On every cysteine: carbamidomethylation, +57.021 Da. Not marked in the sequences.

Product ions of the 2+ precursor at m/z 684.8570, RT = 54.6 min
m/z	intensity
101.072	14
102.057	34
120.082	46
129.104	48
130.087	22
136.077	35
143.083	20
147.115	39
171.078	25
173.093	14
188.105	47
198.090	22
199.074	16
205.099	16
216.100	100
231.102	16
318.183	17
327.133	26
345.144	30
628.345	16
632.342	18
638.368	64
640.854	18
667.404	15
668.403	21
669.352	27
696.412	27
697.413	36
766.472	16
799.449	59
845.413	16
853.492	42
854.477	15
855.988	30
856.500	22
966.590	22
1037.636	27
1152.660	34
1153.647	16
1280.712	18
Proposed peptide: EAEELKPFFMK, 0.35
Neutral mass: 1367.699 Da
Matched peaks: 129.104 = y1-H2O, 120.082 = imm. F, 147.115 = y1, 102.057 = a1, 669.352 = y5, 130.087 = y1-NH3, 173.093 = a2

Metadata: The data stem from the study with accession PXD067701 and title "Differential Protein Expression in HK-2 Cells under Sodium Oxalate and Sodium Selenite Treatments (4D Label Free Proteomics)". The biological source of the sample is Homo sapiens. Sample conditions: strain: HK-2; material: cells. Digestion: trypsin. The fragmentation method was HCD, and the measurements were made on Q Exactive.